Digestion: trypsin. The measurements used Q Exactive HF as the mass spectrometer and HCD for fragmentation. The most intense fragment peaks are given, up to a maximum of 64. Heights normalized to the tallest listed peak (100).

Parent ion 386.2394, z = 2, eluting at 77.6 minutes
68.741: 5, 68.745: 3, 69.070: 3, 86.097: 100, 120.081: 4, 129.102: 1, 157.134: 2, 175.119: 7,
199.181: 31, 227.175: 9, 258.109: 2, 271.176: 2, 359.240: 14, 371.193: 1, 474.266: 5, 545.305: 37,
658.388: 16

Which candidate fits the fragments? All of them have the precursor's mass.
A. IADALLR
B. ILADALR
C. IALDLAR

B.

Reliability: 98%
Peak identities: 175.119 is y1 +R, 359.240 is y3 +AL, 474.266 is y4 +D, 545.305 is y5 +A, 658.388 is y6 +L, 227.175 is b2 +IL, 271.176 is y2-NH3, 199.181 is a2, 258.109 is internal ADA, 371.193 is internal LADA, 86.097 is immonium L/I